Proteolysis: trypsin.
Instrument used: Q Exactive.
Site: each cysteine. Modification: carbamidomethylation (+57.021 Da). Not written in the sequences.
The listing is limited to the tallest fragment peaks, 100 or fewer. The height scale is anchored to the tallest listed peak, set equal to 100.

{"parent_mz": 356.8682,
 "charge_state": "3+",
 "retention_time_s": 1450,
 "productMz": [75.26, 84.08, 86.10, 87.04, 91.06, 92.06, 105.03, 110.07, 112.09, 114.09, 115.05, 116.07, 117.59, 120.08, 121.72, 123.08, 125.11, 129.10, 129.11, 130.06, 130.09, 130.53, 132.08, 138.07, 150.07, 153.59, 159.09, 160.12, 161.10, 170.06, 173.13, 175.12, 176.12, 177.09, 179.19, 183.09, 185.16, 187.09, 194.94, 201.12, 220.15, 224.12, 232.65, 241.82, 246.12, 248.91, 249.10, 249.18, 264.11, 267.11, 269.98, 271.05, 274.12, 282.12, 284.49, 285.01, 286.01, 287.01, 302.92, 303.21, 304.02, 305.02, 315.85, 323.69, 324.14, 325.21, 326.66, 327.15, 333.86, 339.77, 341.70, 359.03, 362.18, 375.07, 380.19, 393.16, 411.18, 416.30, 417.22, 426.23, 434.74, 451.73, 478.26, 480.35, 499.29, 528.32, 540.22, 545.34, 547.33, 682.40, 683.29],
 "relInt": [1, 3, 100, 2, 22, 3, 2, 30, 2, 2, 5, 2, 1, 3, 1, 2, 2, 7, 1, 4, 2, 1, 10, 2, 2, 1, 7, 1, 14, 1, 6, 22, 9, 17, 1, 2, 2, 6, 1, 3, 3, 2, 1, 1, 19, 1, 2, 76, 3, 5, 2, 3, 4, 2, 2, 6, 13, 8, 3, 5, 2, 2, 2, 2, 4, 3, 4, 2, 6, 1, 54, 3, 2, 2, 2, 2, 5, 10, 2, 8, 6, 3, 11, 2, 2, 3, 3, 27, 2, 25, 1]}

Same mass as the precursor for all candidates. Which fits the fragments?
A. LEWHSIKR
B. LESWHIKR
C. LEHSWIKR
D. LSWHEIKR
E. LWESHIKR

D = LSWHEIKR. Counting the matched b and y ions gives 5 for A, 5 for B, 6 for C, 10 for D and 5 for E.

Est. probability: 0.99
Peak identities: 84.08 -> immonium K-NH3, 86.10 -> immonium L/I, 110.07 -> immonium H, 112.09 -> immonium R-NH3, 159.09 -> immonium W, 173.13 -> a2, 175.12 -> y1, 201.12 -> b2, 246.12 -> int(SW-CO), 249.10 -> int(HE-H2O), 267.11 -> int(HE), 274.12 -> int(SW), 303.21 -> y2, 324.14 -> int(WH), 327.15 -> b5²⁺, 341.70 -> y5²⁺, 362.18 -> int(HEI-H2O), 380.19 -> int(HEI), 393.16 -> int(SWH-H2O), 411.18 -> int(SWH), 416.30 -> y3, 426.23 -> y6-NH3²⁺, 434.74 -> y6²⁺, 478.26 -> y7²⁺, 528.32 -> y4-NH3, 540.22 -> int(SWHE), 545.34 -> y4, 682.40 -> y5